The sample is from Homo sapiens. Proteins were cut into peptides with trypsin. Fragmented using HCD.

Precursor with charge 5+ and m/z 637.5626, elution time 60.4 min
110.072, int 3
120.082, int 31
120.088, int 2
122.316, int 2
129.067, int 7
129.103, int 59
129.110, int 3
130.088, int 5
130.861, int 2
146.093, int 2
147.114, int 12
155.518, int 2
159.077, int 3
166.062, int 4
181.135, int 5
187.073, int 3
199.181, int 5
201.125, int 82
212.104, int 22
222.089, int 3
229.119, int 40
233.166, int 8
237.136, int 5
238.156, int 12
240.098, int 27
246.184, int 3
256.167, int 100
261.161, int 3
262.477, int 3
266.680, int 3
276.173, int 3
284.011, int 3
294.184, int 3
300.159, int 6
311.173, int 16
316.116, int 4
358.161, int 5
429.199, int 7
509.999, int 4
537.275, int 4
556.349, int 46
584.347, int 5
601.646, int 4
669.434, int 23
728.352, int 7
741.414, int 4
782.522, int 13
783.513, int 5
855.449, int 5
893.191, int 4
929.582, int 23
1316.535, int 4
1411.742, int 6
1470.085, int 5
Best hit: QQEGESRLNLVQRNVNIFKFIIPNVVK with an M+1 precursor - tentative
Measured neutral mass: 3182.777 Da (M+1 peak)
Identified fragments: y1-H2O (129.103); y5 (556.349); imm F (120.082); b2-NH3 (240.098); y8 (929.582); y6 (669.434); internal-PNV (311.173); y7 (782.522); y1 (147.114); y1-NH3 (130.088); internal-EGE (316.116); y2 (246.184)